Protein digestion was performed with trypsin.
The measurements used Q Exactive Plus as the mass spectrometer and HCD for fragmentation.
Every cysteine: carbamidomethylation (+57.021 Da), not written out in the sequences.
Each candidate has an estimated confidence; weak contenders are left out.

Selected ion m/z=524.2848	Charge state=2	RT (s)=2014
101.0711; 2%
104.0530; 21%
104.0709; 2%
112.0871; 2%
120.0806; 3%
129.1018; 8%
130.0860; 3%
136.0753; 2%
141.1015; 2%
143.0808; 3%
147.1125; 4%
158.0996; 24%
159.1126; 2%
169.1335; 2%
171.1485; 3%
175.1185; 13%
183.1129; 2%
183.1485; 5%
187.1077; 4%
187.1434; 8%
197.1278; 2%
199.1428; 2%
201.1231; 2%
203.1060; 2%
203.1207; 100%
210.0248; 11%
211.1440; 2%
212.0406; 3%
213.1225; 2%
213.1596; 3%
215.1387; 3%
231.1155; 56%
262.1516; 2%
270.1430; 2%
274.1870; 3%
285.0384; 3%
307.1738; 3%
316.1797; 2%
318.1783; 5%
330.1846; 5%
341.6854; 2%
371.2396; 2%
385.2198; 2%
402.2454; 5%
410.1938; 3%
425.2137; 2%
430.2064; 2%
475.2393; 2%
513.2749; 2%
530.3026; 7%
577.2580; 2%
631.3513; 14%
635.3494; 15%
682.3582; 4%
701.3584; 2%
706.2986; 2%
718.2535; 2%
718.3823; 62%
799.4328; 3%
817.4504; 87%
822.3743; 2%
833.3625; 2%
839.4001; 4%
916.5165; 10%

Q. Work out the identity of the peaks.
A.
203.1207,a2
817.4504,y7
718.3823,y6
231.1155,b2
104.0530,immonium M
631.3513,y5
175.1185,y1
916.5165,y8
530.3026,y4
330.1846,b3
402.2454,y3
187.1077,internal-VS
171.1485,internal-VV-CO
274.1870,y2
799.4328,y7-H2O
307.1738,y5-H2O(2+)
159.1126,internal-VS-CO
199.1428,internal-VV
101.0711,immonium Q
316.1797,y5(2+)
112.0871,immonium R-NH3
385.2198,y3-NH3
701.3584,y6-NH3
513.2749,y4-NH3

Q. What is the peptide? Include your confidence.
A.
1. MVVSTQQVR [high, 99%]

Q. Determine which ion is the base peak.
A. m/z 203.1207: a2, the first 2 residues (MV), charge 1+, minus CO.

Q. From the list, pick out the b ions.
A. b2 and b3.